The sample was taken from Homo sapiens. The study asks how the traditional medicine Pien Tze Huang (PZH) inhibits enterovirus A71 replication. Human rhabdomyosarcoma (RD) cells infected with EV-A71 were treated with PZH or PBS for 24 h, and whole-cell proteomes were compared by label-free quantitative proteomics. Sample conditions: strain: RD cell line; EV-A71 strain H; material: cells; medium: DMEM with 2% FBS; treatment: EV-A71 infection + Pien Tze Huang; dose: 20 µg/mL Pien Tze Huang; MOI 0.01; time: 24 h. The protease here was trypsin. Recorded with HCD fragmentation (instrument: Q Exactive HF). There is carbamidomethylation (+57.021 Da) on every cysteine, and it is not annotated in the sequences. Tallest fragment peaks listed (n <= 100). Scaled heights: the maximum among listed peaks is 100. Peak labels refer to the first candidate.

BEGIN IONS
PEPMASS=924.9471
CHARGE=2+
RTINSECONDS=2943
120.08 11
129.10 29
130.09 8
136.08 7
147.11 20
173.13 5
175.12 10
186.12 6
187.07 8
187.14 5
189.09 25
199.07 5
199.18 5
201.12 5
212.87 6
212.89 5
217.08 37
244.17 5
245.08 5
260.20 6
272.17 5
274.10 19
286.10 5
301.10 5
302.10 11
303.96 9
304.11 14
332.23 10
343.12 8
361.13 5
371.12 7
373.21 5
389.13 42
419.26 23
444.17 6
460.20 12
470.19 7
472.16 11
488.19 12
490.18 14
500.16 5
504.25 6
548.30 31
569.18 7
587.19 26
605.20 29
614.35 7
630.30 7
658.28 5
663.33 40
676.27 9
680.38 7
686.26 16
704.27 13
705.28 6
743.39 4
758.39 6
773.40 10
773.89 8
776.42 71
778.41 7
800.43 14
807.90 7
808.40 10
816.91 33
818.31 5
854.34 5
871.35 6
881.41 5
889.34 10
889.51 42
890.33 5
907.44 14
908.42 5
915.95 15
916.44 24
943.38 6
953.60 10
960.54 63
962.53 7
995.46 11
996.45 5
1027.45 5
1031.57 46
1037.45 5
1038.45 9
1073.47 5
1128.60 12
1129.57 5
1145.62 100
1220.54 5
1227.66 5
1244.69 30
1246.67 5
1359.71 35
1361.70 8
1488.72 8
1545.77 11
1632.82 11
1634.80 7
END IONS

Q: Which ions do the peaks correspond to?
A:
y1	147.11
y3	332.23
y4	419.26
y5	548.30
y6	663.33
y7	776.42
y9	960.54
y10	1031.57
y11	1145.62
y12	1244.69
y13	1359.71
y15	1545.77
y15++	773.40
y16	1632.82
y16++	816.91
b2	217.08
b3	304.11
b4	361.13
b5	490.18
b6	605.20
b7	704.27
b8	818.31
b9	889.34
b11	1073.47
y1-H2O	129.10
y1-NH3	130.09
y7-H2O	758.39
y11-NH3	1128.60
y12-NH3	1227.66
y16-H2O++	807.90
y16-NH3++	808.40
b2-H2O	199.07
b3-H2O	286.10
b4-H2O	343.12
b5-H2O	472.16
b6-H2O	587.19
b7-H2O	686.26
b9-H2O	871.35
a2	189.09
a7	676.27
prec-H2O++	915.95
prec-NH3++	916.44
int GK	186.12
int GE	187.07
int ED	245.08
int ESG	274.10
int GED	302.10
int SGED	389.13

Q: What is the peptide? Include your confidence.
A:
  SESGEDVNAAILDESGKK (99%)

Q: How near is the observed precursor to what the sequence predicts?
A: theoretical_mz=924.9447; error=+2.6 ppm.

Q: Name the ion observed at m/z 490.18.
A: The peak at m/z 490.18 belongs to b5, i.e. the first 5 residues (SESGE), charge 1+.

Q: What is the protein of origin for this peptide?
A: Protein disulfide-isomerase A4 (PDIA4, P13667), residues 468 to 485.

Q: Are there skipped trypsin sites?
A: Missed sites: 1, after K17.